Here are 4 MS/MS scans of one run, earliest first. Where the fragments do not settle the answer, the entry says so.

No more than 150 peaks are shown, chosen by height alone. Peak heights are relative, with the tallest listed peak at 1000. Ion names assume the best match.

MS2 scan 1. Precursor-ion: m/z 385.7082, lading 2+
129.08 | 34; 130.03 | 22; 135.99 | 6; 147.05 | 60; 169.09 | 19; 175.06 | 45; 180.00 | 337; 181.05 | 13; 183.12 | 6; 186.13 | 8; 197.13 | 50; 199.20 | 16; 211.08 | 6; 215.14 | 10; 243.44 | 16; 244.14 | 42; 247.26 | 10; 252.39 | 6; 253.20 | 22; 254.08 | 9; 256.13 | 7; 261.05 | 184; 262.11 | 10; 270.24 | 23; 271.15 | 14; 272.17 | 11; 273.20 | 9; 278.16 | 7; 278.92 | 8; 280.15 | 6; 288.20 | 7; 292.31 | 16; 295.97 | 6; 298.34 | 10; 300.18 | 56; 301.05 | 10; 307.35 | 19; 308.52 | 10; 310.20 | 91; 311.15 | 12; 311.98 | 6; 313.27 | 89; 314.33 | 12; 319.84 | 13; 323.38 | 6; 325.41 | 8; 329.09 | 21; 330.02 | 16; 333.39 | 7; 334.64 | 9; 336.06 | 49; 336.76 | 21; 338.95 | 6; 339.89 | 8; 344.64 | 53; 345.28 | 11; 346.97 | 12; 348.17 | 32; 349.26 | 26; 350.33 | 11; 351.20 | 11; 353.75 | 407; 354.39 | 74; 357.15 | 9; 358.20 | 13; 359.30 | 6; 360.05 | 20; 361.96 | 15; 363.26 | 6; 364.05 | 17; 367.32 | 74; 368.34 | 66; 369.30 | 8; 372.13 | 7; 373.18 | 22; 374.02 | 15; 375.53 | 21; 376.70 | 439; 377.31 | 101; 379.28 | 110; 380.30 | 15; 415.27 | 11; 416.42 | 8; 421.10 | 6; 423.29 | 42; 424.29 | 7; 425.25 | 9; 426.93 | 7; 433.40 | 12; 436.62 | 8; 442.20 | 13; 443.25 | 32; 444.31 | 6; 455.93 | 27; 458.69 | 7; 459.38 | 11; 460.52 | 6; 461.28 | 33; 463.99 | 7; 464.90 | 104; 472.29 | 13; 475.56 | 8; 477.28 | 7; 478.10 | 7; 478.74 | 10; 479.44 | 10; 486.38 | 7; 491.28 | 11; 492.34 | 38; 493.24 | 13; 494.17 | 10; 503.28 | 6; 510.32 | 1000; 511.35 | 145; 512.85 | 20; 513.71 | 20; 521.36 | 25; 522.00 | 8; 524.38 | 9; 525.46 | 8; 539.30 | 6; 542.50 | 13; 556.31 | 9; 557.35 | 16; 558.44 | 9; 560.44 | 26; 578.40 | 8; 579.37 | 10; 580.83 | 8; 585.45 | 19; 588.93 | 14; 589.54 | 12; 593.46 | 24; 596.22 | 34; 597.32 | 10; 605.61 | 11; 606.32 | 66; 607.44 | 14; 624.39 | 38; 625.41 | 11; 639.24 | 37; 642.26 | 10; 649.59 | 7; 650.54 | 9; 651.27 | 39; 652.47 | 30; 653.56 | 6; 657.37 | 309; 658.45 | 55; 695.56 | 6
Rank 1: not identified

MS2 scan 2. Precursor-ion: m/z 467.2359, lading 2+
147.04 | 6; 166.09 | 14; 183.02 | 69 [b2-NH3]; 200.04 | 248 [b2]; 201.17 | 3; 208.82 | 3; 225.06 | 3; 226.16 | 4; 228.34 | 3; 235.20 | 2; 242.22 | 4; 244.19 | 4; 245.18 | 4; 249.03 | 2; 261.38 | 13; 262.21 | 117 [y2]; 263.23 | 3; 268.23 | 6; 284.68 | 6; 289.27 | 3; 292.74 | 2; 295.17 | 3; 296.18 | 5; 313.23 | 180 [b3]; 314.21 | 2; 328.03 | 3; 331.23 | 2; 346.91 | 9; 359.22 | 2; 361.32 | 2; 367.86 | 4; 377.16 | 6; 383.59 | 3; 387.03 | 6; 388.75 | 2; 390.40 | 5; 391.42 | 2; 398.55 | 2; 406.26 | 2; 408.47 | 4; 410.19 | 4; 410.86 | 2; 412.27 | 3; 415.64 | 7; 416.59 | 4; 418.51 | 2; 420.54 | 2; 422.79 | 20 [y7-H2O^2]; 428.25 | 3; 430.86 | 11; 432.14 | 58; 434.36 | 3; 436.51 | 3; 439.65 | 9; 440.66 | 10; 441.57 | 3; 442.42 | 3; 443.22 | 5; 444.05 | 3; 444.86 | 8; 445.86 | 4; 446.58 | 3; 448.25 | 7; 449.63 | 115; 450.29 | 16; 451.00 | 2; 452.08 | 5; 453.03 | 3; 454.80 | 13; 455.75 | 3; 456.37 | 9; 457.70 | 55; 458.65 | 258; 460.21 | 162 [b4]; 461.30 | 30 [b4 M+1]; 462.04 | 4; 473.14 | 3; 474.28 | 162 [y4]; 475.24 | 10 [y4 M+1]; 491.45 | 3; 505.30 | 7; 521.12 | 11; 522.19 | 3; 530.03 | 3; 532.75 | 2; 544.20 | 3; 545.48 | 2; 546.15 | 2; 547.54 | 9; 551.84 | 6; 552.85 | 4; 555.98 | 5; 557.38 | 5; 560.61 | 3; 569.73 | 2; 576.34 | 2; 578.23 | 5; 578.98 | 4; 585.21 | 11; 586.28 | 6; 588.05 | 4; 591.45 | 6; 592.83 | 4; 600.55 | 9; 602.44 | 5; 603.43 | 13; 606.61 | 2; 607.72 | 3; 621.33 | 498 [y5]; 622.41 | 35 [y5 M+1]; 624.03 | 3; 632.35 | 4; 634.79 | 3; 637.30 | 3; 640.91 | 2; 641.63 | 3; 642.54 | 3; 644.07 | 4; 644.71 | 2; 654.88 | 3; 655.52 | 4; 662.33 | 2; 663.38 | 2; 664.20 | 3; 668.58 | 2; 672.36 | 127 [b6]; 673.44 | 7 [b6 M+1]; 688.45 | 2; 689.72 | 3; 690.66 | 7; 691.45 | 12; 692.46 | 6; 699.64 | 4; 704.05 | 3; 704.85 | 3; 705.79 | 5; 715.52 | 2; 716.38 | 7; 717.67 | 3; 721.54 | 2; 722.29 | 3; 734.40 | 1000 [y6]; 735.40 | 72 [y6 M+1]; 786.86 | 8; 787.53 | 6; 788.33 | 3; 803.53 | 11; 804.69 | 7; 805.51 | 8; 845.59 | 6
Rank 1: AQLFPDDK (0.99)

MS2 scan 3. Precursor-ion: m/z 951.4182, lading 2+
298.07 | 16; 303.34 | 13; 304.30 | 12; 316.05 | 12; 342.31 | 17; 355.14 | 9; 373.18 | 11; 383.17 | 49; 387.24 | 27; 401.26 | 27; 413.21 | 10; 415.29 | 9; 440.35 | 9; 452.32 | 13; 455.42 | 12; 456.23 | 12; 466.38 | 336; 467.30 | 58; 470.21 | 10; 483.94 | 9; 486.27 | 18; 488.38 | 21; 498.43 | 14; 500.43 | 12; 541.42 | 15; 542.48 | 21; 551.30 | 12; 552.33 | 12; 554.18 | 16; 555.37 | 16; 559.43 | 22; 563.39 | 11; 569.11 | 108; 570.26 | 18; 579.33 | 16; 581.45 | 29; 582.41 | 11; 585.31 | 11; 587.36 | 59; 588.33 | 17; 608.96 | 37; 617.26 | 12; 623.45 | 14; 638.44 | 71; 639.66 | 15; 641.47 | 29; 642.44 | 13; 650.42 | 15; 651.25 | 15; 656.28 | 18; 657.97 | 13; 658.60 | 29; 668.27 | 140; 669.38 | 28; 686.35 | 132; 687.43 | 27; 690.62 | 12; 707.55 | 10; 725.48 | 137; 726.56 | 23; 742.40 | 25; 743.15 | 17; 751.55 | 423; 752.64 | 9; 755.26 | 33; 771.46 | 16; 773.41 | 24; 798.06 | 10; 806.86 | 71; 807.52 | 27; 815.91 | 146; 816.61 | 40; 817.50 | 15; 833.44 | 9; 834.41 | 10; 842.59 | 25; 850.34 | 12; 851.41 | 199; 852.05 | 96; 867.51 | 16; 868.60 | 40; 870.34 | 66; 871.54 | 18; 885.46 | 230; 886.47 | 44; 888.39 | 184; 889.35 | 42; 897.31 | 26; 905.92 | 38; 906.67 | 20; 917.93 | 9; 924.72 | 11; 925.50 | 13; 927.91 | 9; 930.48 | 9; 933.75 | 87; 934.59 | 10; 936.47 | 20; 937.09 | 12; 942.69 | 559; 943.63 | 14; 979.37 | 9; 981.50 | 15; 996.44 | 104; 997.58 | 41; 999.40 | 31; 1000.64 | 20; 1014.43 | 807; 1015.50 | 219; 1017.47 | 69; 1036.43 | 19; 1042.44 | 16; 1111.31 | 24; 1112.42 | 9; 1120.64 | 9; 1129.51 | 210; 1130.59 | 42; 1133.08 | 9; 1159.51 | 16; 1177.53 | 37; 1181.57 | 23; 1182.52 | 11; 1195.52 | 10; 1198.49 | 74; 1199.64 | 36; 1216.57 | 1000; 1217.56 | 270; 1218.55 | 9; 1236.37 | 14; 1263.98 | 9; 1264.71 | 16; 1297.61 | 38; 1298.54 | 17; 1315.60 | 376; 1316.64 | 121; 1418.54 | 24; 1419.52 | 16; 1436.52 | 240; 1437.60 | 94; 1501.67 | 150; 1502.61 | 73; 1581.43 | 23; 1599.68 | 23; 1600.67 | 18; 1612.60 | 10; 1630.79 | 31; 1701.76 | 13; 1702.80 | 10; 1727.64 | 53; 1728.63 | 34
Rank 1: unknown

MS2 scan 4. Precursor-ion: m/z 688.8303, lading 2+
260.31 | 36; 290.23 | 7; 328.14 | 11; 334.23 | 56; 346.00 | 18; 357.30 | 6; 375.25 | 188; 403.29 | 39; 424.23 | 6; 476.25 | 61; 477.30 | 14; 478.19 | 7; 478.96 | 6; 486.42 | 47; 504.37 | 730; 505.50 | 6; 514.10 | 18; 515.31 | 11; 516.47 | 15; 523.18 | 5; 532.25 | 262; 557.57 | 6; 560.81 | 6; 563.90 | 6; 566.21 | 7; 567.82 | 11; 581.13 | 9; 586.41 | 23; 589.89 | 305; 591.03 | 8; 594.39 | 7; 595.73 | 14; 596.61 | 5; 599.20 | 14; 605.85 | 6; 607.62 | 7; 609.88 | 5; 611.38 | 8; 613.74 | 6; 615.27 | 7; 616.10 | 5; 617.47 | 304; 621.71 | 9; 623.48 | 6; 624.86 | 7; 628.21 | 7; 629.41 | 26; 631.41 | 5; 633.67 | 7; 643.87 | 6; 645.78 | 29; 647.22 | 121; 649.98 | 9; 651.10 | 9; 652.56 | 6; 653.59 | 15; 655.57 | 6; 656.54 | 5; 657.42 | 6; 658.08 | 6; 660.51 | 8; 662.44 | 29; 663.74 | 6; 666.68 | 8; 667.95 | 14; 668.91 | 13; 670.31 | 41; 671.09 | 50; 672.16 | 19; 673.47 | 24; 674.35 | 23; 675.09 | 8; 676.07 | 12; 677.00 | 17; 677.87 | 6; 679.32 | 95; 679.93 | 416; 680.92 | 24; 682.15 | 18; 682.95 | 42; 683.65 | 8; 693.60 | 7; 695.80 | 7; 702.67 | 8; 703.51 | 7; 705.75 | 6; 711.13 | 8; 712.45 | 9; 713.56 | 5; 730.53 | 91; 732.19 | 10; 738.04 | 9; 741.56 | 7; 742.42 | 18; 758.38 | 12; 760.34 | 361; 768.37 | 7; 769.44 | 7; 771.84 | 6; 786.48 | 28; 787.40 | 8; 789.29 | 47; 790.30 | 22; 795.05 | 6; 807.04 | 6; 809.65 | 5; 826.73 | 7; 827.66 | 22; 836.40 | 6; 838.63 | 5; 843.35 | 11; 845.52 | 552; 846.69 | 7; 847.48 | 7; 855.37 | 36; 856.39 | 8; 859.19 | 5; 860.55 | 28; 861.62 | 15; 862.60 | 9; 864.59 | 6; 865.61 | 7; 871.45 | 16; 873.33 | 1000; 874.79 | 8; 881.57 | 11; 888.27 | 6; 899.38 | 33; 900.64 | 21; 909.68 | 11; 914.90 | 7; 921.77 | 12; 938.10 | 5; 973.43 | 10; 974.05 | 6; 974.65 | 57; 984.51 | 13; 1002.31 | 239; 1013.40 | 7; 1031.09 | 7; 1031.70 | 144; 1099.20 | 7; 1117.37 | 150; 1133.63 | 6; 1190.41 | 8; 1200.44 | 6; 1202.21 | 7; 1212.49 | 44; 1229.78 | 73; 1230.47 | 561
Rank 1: no peptide assigned

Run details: This one is from Doryteuthis pealeii. The study asks which proteins underlie pigmentary and structural coloration in squid chromatophore organs. Chromatophores were hand-sorted by color (yellow, red, brown), and their proteins were separated by SDS-PAGE, digested in gel and identified by LC-MS/MS against a chromatophore transcriptome. Granule, pigment and de-pigmented granule samples were also analysed. Chromatophore cells lysed in sample buffer and separated by SDS-PAGE; lanes cut into bands, reduced, alkylated and digested in gel with trypsin. Nano-LC on a PepMap C18 column, LTQ Orbitrap XL, data-dependent CID MS/MS in the ion trap. Sample details: extract: SDS-PAGE in-gel tryptic digest. The proteins underwent trypsin digestion. Fragmentation technique: CID. Fragment masses are of low resolution, good to about 0.5 m/z.